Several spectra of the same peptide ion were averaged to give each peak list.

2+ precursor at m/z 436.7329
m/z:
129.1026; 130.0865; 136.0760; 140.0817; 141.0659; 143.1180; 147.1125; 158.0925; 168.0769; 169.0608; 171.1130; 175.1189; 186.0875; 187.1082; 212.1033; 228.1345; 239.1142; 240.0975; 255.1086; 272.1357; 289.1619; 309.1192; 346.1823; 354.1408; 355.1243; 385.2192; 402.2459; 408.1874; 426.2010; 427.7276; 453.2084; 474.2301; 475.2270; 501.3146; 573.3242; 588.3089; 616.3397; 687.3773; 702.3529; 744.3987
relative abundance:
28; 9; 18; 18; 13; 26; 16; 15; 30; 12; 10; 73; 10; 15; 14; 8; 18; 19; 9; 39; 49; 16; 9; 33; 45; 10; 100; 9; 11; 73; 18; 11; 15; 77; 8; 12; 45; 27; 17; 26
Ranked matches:
#1 QGADVINR - confident
Modifications: none | Elemental formula: C35H61N13O13 | Calculated monoisotopic mass: 871.4512 Da | Intensity explained: 72% | Cleavages seen: 7 of 7 | Protein match: Glycerol dehydrogenase (gldA, P0A9S5) | Residues: 13-20 | Residues the ladder does not order: none
Explained peaks:
a2	158.0925
b2-H2O	168.0769
b2-NH3	169.0608
y1	175.1189
b2	186.0875
internal-IN	228.1345
b3-H2O	239.1142
b3-NH3	240.0975
y2-NH3	272.1357
y2	289.1619
b4-H2O	354.1408
b4-NH3	355.1243
y3-NH3	385.2192
y3	402.2459
precursor-H2O++	427.7276
b5-H2O	453.2084
y4	501.3146
y5	616.3397
y6	687.3773
y7	744.3987

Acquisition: The origin of the sample is Escherichia coli. MS2 fragmentation method: HCD.